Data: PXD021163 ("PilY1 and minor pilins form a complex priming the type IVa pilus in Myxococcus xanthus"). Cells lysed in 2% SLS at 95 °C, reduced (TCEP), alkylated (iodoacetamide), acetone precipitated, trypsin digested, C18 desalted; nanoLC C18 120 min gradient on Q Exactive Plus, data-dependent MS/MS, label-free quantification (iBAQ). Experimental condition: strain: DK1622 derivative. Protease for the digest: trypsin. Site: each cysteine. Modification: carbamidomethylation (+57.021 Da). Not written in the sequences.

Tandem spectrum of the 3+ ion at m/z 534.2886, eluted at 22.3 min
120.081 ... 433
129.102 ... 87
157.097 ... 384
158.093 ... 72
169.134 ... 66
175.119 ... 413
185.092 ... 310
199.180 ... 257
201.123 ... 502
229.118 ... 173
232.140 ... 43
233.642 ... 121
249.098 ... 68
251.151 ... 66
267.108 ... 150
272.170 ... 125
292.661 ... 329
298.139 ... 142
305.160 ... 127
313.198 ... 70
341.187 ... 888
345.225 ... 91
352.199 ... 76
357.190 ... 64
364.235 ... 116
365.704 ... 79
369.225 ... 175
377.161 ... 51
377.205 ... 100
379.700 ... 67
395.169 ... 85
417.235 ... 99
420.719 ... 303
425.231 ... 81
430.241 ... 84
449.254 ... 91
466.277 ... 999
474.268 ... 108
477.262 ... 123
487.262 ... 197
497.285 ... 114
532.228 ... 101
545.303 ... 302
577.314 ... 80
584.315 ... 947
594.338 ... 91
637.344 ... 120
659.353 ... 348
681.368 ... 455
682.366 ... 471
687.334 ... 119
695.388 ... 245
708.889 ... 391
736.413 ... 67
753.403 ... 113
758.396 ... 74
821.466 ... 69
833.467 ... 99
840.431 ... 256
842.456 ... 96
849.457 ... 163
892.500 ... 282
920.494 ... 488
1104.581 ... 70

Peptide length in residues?
17 residues in total.

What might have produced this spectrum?
SPVGRPPSAAPPGPSAR
P(correct): 99%

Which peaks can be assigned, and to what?
175.119 [y1], 430.241 [y4], 487.262 [y5], 584.315 [y6], 292.661 [y6++], 681.368 [y7], 1104.581 [y12], 659.353 [y14++], 708.889 [y15++], 185.092 [b2], 497.285 [b5], 594.338 [b6], 849.457 [b9], 425.231 [b9++], 920.494 [b10], 158.093 [y1-NH3], 577.314 [b6-NH3], 157.097 [a2], 821.466 [a9], 892.500 [a10], 313.198 [VGR internal]

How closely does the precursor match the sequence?
m/z (calc) = 534.2900; error = -2.6 ppm.

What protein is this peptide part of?
Serine/threonine protein kinase (MXAN_0871, Q1DDZ1), residues 402 to 418.

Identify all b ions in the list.
b2, b5, b6, b9 and b10.

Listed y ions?
y1, y4, y5, y6, y7, y12, y14 and y15.